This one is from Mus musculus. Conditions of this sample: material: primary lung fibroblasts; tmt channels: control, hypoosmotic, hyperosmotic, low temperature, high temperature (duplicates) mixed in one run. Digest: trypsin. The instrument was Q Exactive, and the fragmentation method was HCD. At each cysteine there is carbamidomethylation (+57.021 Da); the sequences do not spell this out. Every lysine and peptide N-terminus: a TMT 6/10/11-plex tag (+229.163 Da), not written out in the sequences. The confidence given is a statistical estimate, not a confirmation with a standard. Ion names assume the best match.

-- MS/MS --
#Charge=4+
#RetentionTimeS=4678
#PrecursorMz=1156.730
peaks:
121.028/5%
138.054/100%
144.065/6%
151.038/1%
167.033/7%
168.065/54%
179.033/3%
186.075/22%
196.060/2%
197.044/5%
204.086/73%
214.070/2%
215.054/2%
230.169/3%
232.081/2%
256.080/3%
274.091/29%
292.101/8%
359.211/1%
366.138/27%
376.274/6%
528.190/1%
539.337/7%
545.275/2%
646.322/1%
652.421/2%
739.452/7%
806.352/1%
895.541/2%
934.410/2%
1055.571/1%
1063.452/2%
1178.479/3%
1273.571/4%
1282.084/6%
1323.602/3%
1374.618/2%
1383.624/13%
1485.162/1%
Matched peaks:
376.274,y1
539.337,y2
652.421,y3
739.452,y4
895.541,y6
1055.571,y7
359.211,b1
545.275,b3
646.322,b4
806.352,b5
934.410,b7
1063.452,b8
1178.479,b9
138.054,oxonium HexNAc fragment
144.065,oxonium HexNAc fragment
168.065,oxonium HexNAc-2H2O
186.075,oxonium HexNAc-H2O
204.086,oxonium HexNAc
366.138,oxonium HexHexNAc
528.190,oxonium Hex2HexNAc
1282.084,Y0^2
1383.624,Y1^2
1485.162,Y2^2
230.169,intact tag
Leading candidate: EGETCGAEDNDTCGVSLYK with an N-glycan of about 2061 Da, composition not settled
ID confidence: probable
Measured neutral mass: 4622.891 Da